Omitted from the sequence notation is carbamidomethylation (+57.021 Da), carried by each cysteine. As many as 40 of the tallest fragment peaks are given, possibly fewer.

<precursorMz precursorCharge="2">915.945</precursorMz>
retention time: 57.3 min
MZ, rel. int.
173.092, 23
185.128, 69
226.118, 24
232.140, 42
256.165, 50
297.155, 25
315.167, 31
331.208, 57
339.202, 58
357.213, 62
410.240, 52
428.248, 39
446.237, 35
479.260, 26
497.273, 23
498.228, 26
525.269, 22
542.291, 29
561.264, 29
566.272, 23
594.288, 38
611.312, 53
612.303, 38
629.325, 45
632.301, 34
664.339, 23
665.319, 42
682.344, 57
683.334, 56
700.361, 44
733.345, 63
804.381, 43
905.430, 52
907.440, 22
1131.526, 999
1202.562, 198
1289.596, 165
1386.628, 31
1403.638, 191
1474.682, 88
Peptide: LAATANSAPETATADDVGR [99%]
Mods: none | Theoretical neutral mass: 1829.8755 Da | Share of listed intensity explained: 91% | Backbone bonds with an ion: 15 of 18 | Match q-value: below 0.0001 | Observed mass: 1829.875 Da
Fragment annotation:
- 1131.526: y11
- 1202.562: y12
- 1403.638: y14
- 1289.596: y13
- 1474.682: y15
- 185.128: b2
- 733.345: y7
- 357.213: b4
- 339.202: b4-H2O
- 331.208: y3
- 682.344: b8-H2O
- 683.334: b8-NH3
- 611.312: b7-H2O
- 410.240: b5-H2O
- 905.430: y9
- 256.165: b3
- 629.325: b7
- 700.361: b8
- 804.381: y8
- 232.140: y2
- 428.248: b5
- 612.303: b7-NH3
- 446.237: y4
- 632.301: y6
- 315.167: AATA internal
- 542.291: b6
- 561.264: y5
- 173.092: AT internal
- 566.272: y11^2
- 525.269: b6-NH3

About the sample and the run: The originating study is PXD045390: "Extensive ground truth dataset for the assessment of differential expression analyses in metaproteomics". Peptides were produced with trypsin as the protease. For these measurements the instrument was Orbitrap Exploris 480 and fragmentation was done by HCD.